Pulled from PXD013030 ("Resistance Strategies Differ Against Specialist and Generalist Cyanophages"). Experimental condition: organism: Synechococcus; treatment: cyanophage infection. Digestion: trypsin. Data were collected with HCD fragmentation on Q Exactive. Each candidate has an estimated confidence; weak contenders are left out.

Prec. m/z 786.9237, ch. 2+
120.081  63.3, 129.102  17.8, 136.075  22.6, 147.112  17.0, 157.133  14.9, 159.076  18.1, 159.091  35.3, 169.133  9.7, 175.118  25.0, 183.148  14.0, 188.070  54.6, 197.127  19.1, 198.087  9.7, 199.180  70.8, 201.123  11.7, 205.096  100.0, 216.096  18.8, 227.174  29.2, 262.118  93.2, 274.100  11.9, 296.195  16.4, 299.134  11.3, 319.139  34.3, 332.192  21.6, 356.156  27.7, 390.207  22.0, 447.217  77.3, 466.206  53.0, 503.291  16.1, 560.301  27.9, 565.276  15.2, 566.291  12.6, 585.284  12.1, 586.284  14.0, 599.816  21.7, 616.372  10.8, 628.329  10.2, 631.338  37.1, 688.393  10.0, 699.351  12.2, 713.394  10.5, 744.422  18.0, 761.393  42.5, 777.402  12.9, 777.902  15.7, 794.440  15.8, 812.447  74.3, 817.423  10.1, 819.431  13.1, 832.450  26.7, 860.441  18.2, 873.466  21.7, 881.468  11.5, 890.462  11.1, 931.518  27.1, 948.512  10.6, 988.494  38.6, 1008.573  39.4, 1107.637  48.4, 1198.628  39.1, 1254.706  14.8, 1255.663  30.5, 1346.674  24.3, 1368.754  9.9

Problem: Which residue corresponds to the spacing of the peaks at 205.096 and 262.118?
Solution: The match is glycine (G): gap 57.022, residue mass 57.021.

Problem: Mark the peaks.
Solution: 205.096 y1, 262.118 y2, 319.139 y3, 466.206 y4, 565.276 y5, 761.393 y7, 1346.674 y12, 227.174 b2, 585.284 b5, 812.447 b7, 1008.573 b9, 1107.637 b10, 1254.706 b11, 1368.754 b13, 794.440 b7-H2O, 199.180 a2, 169.133 internal-VP-CO, 197.127 internal-VP, 296.195 internal-VPV, 120.081 F immonium, 159.091 W immonium

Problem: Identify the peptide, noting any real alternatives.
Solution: LIDQDKVPVVFGGW (almost certain)

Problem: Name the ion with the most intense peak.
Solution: The ion y1 gives the peak at m/z 205.096; it corresponds to the last residue (W), charge 1+.

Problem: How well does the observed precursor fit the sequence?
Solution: Referenced to the computed m/z of 786.9247, the error is -1.2 ppm.

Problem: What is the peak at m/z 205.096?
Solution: m/z 205.096 is identified as y1, representing the last residue (W), charge 1+.